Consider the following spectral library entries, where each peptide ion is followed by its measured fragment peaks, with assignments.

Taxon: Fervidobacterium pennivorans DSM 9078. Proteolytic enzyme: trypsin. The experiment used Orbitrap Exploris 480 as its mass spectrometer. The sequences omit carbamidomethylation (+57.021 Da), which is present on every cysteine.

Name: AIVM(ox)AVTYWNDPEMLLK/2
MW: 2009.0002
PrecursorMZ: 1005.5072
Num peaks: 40
129.102 134 y_1-H2O
147.113 157 y_1
157.133 265 a_2
166.086 181
185.128 355 b_2
219.080 220 int(M(ox)A)
226.553 272
242.150 119
247.111 234 int(VM(ox))
260.196 109 y_2
284.197 284 b_3
318.148 525 int(VM(ox)A)
358.142 96 int(PEM)
373.280 104 y_3
389.175 115
417.218 117 int(VM(ox)AV)
431.232 267 b_4
457.241 97
471.226 102 int(PEML)
474.270 208
502.268 373 b_5
504.323 114 y_4
601.335 105 b_6
658.387 117
730.416 999 y_6
787.430 173
839.462 165
845.444 134 y_7
900.513 222
952.551 160
959.483 268 y_8
999.596 163
1051.613 119
1130.622 173
1145.563 465 y_9
1201.665 146
1308.629 365 y_10
1409.677 719 y_11
1508.750 248 y_12
1579.784 203 y_13
Est. probability: 99%

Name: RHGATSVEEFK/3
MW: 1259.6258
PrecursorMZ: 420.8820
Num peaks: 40
120.081 280 immonium F
129.102 535 y_1-H2O
130.086 986 y_1-NH3
141.102 114
147.113 428 y_1
147.587 220 b_2++
157.097 378
162.101 143
175.106 858
176.097 275 b_3++
185.092 278
197.619 242
203.103 575 b_4-NH3++
211.616 182 b_4++
226.545 165
231.095 155
248.162 262
253.135 176 b_5-H2O++
276.169 105 y_2-H2O
287.646 110
294.181 305 y_2
296.652 128 b_6-H2O++
345.179 104
351.189 160 b_3
362.203 289
389.690 391
394.232 118
442.277 119
509.272 582
534.256 103 y_4-H2O
552.266 222 y_4
592.293 132 b_6-H2O
603.353 199
610.304 141 b_6
620.303 297
638.313 999
651.335 107 y_5
712.399 124
738.365 170 y_6
739.362 501
Est. probability: 99%

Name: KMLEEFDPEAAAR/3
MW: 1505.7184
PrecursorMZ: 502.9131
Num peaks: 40
120.081 999 immonium F
129.102 780
136.075 278
147.113 328
157.133 157
172.115 263
175.119 530 y_1
185.129 157
185.165 345
199.108 232 int(PE-CO)
203.121 170
213.159 139
215.140 195 int(LE-CO)
217.137 555
226.565 157
227.102 251 int(PE)
243.135 306 int(LE)
244.166 141
248.160 160
260.197 277
263.104 177 int(FD)
307.666 589 y_6++
317.192 185 y_3
388.229 833 y_4
484.326 174
499.260 121 y_5-H2O
517.272 501 y_5
567.046 179
567.296 148
614.325 871 y_6
631.310 236 b_5
665.360 172
675.011 210
712.358 158
718.028 480
755.722 169
756.056 269
893.406 367 b_7
897.514 237
898.504 152
Est. probability: 99%

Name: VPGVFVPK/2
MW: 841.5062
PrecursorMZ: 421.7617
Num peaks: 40
120.081 521 immonium F
127.087 39 int(PG-CO)
129.103 464 y_1-H2O
130.087 65 y_1-NH3
136.076 199
147.113 157 y_1
155.082 187 int(PG)
158.093 30
169.134 132 a_2
175.119 79
197.129 68 b_2
199.182 42
200.140 44
212.104 62
217.136 29
219.149 58 int(VF-CO)
226.156 174 a_3
226.559 148
244.166 670 y_2
247.145 37 int(VF)
254.150 238 b_3
272.173 28
304.167 163 int(GVF)
343.234 53 y_3
357.221 50
371.881 43
372.227 999 y_7++
375.236 28
401.220 279 int(PGVF)
403.234 54 int(GVFV)
472.294 138 y_4-H2O
490.304 79 y_4
500.288 264 b_5
508.790 28
589.377 43 y_5
646.394 370 y_6
700.399 35
701.399 66
703.391 197
743.448 159 y_7
Est. probability: 99%